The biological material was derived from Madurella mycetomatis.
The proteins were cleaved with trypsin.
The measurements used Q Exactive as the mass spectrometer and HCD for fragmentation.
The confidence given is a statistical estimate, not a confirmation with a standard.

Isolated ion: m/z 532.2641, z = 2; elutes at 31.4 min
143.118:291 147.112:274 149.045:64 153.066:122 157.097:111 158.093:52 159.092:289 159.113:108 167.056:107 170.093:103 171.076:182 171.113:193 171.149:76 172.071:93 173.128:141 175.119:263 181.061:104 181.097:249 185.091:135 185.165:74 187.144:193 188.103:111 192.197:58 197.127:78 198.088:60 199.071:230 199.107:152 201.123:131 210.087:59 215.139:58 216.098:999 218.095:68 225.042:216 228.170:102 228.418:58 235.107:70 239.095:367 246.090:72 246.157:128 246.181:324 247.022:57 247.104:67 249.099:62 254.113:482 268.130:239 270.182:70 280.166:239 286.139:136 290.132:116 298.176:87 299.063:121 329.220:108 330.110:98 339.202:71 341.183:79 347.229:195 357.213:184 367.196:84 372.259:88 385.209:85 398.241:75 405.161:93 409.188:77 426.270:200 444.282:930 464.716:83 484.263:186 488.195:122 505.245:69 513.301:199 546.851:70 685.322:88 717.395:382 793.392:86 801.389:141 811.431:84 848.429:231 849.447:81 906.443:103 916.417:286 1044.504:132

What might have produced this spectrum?
1. TNMWSPTVK: 0.99

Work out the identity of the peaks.
y1+ 147.112; imm. W 159.092; a2+ 188.103; b2-H2O+ 198.088; b2-NH3+ 199.071; b2+ 216.098; y2-H2O+ 228.170; y2+ 246.181; internal SPT-H2O 268.130; internal PTV-H2O 280.166; internal SPT 286.139; internal PTV 298.176; y3-H2O+ 329.220; b3-NH3+ 330.110; y3+ 347.229; internal SPTV 385.209; internal MWS 405.161; y4-H2O+ 426.270; y4+ 444.282; y5-H2O+ 513.301; y6+ 717.395; y7+ 848.429

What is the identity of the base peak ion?
The annotation at m/z 216.098 is b2+, which stands for the first 2 residues (TN), charge 1+.